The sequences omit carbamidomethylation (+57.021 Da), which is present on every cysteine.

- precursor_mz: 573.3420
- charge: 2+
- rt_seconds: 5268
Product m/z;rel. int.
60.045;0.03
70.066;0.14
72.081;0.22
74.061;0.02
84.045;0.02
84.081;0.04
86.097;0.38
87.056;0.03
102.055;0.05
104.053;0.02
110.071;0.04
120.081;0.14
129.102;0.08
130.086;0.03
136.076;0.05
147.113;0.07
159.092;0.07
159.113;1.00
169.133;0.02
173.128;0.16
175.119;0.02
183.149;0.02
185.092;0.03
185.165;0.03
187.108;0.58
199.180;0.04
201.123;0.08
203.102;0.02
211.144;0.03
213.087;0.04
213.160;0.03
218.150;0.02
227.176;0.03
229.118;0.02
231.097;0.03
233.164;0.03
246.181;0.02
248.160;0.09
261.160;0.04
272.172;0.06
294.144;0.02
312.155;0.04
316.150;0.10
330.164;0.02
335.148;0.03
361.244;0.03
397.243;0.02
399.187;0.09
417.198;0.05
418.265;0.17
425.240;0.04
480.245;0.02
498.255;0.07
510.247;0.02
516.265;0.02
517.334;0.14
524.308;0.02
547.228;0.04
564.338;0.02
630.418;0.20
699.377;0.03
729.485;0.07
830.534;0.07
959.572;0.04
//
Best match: SVETVIVGLTK
Posterior probability: 99%
Chemical formula: C51H92N12O17
Calculated monoisotopic mass: 1144.6703 Da
Explained intensity: 79%
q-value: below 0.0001
Measured neutral mass: 1144.669 Da
Fragment matches:
147.113,y(1)
248.160,y(2)
361.244,y(3)
418.265,y(4)
517.334,y(5)
630.418,y(6)
729.485,y(7)
830.534,y(8)
959.572,y(9)
187.108,b(2)
316.150,b(3)
417.198,b(4)
516.265,b(5)
129.102,y(1)-H2O
130.086,y(1)-NH3
399.187,b(4)-H2O
498.255,b(5)-H2O
60.045,a(1)
159.113,a(2)
564.338,precursor-H2O 2+
173.128,internal-TV-CO
185.165,internal-VI-CO
201.123,internal-TV
203.102,internal-ET-CO
213.087,internal-ET-H2O
213.160,internal-VI
229.118,internal-VE
231.097,internal-ET
312.155,internal-VET-H2O
330.164,internal-VET
72.081,imm(V)
74.061,imm(T)
84.045,imm(E-H2O)
84.081,imm(K-NH3)
86.097,imm(L/I)
102.055,imm(E)

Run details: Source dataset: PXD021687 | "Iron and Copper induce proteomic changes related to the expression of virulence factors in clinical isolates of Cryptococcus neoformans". Sample from Cryptococcus neoformans VNI. Sample details: strain: clinical isolate 2807 (VNI); material: cytoplasmic protein extract of yeast cells; medium: minimal medium. Proteins were proteolysed with trypsin. The experiment used Q Exactive HF as its mass spectrometer.